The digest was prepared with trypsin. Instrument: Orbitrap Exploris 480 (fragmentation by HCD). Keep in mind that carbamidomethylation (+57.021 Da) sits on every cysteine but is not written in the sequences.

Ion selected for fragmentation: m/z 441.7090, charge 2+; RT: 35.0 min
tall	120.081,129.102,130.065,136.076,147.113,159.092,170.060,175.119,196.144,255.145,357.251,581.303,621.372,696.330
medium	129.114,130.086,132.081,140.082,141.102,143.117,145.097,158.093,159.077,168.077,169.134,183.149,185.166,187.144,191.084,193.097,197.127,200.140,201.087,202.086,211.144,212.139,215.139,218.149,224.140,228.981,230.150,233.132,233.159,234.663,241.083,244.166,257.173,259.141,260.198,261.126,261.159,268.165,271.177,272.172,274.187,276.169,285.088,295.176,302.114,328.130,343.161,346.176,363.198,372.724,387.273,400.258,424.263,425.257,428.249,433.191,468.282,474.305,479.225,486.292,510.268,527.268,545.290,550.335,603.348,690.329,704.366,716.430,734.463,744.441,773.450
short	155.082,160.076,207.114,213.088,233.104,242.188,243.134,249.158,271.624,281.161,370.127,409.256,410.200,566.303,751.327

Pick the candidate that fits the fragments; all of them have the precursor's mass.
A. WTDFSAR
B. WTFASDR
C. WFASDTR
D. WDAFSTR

D, peptide WDAFSTR.

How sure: 99%
Peak annotations:
- 120.081: immonium F
- 129.114: immonium R
- 158.093: y1-NH3
- 159.092: immonium W
- 175.119: y1
- 259.141: y2-NH3
- 276.169: y2
- 302.114: b2
- 346.176: y3-NH3
- 363.198: y3
- 433.191: prec-NH3^2
- 510.268: y4
- 581.303: y5
- 696.330: y6